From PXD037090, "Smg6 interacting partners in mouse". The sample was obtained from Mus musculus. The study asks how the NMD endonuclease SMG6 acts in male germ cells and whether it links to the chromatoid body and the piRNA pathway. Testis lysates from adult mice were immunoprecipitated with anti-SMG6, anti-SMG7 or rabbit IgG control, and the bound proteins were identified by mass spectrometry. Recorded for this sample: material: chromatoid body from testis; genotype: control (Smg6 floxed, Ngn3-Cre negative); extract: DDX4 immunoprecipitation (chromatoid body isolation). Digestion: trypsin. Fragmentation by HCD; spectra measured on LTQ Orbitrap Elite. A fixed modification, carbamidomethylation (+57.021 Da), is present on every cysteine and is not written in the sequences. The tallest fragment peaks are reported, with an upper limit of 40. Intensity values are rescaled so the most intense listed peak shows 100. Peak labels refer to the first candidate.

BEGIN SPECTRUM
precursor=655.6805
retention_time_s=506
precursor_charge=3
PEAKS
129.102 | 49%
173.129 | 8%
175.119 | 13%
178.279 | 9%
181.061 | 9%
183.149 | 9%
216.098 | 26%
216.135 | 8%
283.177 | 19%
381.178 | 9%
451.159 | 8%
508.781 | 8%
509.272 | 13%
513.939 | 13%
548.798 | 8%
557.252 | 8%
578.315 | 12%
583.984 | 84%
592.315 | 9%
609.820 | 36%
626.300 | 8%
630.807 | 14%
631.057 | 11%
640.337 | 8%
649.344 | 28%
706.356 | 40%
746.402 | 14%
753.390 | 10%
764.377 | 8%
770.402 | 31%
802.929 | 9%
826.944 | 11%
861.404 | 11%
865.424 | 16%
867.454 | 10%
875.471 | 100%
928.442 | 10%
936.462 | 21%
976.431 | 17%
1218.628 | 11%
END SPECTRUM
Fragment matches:
- 175.119: y1
- 548.798: y10^2
- 592.315: y11^2
- 706.356: y13^2
- 770.402: y14^2
- 826.944: y15^2
- 875.471: y16^2
- 583.984: y16^3
- 216.098: b2
Candidate peptides:
#1 SQPLKNNSPSEAGRPQVR (90%)
Mods: none | Elemental formula: C81H137N29O28 | Error: +0.5 ppm | Explained intensity: 43% | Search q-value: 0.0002 | From protein: Spermatogenesis-associated protein 21 (Spata21, Q8BHW6) | Protein positions: 164-181 | Taxon: Mus musculus